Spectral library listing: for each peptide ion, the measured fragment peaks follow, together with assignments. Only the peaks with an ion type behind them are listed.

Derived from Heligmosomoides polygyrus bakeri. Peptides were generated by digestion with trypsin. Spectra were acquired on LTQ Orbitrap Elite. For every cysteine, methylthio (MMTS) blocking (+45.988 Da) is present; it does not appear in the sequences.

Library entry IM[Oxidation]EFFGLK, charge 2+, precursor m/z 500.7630
[120.080,7] <immonium F>
[130.085,17] <y1-17>
[147.112,28] <y1>
[197.128,18] <b2-64>
[261.128,28] <b2>
[317.218,26] <y3>
[326.172,2] <b3-64>
[352.167,4] <FFG internal>
[390.171,8] <b3>
[412.221,33] <y7-64(2+)>
[424.152,7] <M[Oxidation]EF internal>
[435.708,5] <y7-17(2+)>
[444.221,16] <y7(2+)>
[464.285,27] <y4>
[468.763,79] <parent-64(2+)>
[481.211,7] <EFFG internal>
[537.238,3] <b4>
[571.223,2] <M[Oxidation]EFF internal>
[611.355,27] <y5>
[677.329,8] <b6-64>
[722.389,13] <y6-18>
[740.399,99] <y6>
[790.414,5] <b7-64>
[823.436,62] <y7-64>
[869.424,4] <y7-18>
[887.434,100] <y7>
Confidence: 0.99

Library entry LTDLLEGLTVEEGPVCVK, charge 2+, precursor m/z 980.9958
[147.113,7] <y1>
[201.123,5] <TV internal>
[215.138,11] <b2>
[227.175,8] <LL internal>
[229.117,8] <DL internal>
[243.135,6] <LE internal>
[246.181,6] <y2>
[312.159,22] <b3-18>
[330.166,86] <b3>
[342.202,10] <DLL internal>
[356.217,6] <LLE internal>
[395.180,19] <y3>
[415.255,34] <a4>
[425.238,7] <b4-18>
[443.250,66] <b4>
[459.208,5] <TVEE internal>
[471.247,4] <DLLE internal>
[538.321,7] <b5-18>
[556.333,21] <b5>
[591.299,15] <y5>
[648.321,37] <y6>
[657.385,4] <a6>
[667.366,6] <b6-18>
[685.378,12] <b6>
[714.404,5] <a7>
[724.391,8] <b7-18>
[742.398,22] <b7>
[777.364,21] <y7>
[855.483,10] <b8>
[888.392,5] <y8-18>
[906.405,43] <y8>
[938.519,7] <b9-18>
[956.520,4] <b9>
[1005.475,36] <y9>
[1037.592,5] <b10-18>
[1106.520,88] <y10>
[1219.603,21] <y11>
[1258.609,6] <y12-18>
[1276.627,100] <y12>
[1387.658,12] <y13-18>
[1405.668,86] <y13>
[1518.753,32] <y14>
Confidence: 0.90

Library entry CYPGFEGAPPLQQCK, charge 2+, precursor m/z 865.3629
[120.081,3] <immonium F>
[136.075,1] <immonium Y>
[147.112,2] <y1>
[155.081,11] <PG internal>
[277.118,2] <FE internal>
[285.073,19] <a2>
[296.109,4] <y2>
[302.150,13] <PGF internal>
[313.068,5] <b2>
[334.140,3] <GFE internal>
[424.170,4] <y3>
[431.193,22] <PGFE internal>
[436.256,3] <PPLQ internal>
[488.214,4] <PGFEG internal>
[535.204,2] <y4-17>
[552.228,4] <y4>
[559.252,21] <PGFEGA internal>
[564.316,4] <PPLQQ internal>
[586.216,2] <a5>
[614.209,1] <b5>
[665.310,1] <y5>
[700.327,5] <y13-18(2+)>
[709.334,71] <y13(2+)>
[713.307,1] <PPLQQC internal>
[762.365,7] <y6>
[790.864,3] <y14(2+)>
[859.416,100] <y7>
[871.307,3] <b8>
[930.454,7] <y8>
[987.475,26] <y9>
[1098.506,3] <y10-18>
[1116.517,15] <y10>
[1263.588,5] <y11>
[1320.607,9] <y12>
[1417.660,8] <y13>
Confidence: 0.99

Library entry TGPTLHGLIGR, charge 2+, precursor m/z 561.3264
[110.071,4] <immonium H>
[127.086,2] <GP-28 internal>
[131.081,3] <a2>
[155.081,1] <GP internal>
[159.076,5] <b2>
[181.097,5] <PT-18 internal>
[199.108,6] <PT internal>
[232.140,9] <y2>
[238.119,5] <b3-18>
[256.129,7] <b3>
[326.698,14] <y6(2+)>
[339.167,17] <b4-18>
[345.225,6] <y3>
[357.177,8] <b4>
[383.241,10] <y7(2+)>
[452.251,14] <b5-18>
[473.285,6] <y9-18(2+)>
[482.291,100] <y9(2+)>
[501.796,5] <y10-18(2+)>
[510.802,58] <y10(2+)>
[515.331,52] <y5>
[552.321,33] <parent-18(2+)>
[579.326,7] <a6>
[589.311,4] <b6-18>
[607.321,9] <b6>
[652.389,83] <y6>
[765.474,21] <y7>
[866.522,15] <y8>
[890.511,3] <b9>
[963.575,7] <y9>
Confidence: 0.99

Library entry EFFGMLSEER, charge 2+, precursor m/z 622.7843
[102.054,3] <a1>
[104.052,5] <immonium M>
[120.080,62] <immonium F>
[161.074,1] <GM-28 internal>
[175.119,9] <y1>
[177.102,2] <FG-28 internal>
[189.069,2] <GM internal>
[205.097,6] <FG internal>
[249.123,84] <a2>
[259.108,13] <b2-18>
[267.149,5] <FF-28 internal>
[277.118,36] <b2>
[295.145,2] <FF internal>
[304.161,13] <y2>
[336.138,6] <FGM internal>
[382.683,2] <y6(2+)>
[406.176,21] <b3-18>
[424.185,2] <b3>
[433.204,8] <y3>
[463.198,39] <b4-18>
[481.208,4] <b4>
[484.730,5] <y8(2+)>
[503.212,2] <y4-17>
[520.237,58] <y4>
[594.239,3] <b5-18>
[612.247,1] <b5>
[615.309,3] <y5-18>
[633.320,69] <y5>
[764.361,26] <y6>
[821.382,100] <y7>
[968.450,76] <y8>
[1115.516,2] <y9>
Confidence: 0.99